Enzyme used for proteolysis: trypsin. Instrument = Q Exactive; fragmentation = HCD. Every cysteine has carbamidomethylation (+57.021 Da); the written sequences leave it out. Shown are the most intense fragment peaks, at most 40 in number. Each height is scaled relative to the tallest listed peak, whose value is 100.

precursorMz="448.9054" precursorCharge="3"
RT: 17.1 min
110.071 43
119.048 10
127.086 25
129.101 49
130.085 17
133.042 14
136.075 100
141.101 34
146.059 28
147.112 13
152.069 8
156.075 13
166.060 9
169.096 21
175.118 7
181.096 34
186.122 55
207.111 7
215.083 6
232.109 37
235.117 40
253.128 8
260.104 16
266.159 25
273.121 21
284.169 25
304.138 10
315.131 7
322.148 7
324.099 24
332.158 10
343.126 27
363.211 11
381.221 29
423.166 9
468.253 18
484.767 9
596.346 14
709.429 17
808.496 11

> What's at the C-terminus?
The residue is lysine (K).

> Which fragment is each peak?
147.11 y1
284.17 y2
381.22 y3
468.25 y4
596.35 y5
709.43 y6
808.50 y7
484.77 y8^2
129.10 y1-H2O
130.09 y1-NH3
266.16 y2-H2O
363.21 y3-H2O
186.12 a2
232.11 internal CV-CO
235.12 internal PH
260.10 internal CV
304.14 internal SPH-H2O
322.15 internal SPH
324.10 internal YC
423.17 internal VYC
110.07 imm H
133.04 imm C(cam)
136.08 imm Y

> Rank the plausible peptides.
NVYCVIKSPHK (99%)

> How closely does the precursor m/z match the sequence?
The computed m/z is 448.9079; the error is therefore -5.7 ppm.